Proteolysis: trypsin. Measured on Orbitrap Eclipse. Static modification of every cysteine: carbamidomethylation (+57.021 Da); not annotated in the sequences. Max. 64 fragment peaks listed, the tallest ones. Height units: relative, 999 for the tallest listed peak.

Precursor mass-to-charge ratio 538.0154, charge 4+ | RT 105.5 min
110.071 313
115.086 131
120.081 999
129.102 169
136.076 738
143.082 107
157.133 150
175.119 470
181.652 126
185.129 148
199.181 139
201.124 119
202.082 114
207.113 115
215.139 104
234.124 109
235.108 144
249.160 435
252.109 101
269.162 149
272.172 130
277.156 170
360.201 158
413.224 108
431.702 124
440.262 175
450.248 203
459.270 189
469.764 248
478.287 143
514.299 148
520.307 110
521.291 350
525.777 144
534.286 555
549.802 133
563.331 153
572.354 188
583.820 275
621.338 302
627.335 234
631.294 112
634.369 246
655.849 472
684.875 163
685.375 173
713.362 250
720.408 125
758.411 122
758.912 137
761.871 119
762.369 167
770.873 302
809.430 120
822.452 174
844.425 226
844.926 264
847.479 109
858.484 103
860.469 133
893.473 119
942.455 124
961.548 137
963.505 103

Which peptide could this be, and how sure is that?
LSNFFDDGSVELLHERDR (confidence 99%)

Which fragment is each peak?
ion	m/z
immonium F	120.08
y8++	534.29
y11++	655.85
y1	175.12
immonium H	110.07
y13++	770.87
y9++	583.82
y12++	713.36
y7++	469.76
y10++	627.34
y13-NH3++	762.37
y8-NH3++	525.78
b2	201.12
y13-H2O++	761.87
y6++	413.22
Looks chimeric with: HIVAAEVASYLVGQR, charge 3, m/z 538.30; its peaks: y3 360.20, y4 459.27, y5 572.35, b6 621.34, b7 720.41, y7 822.45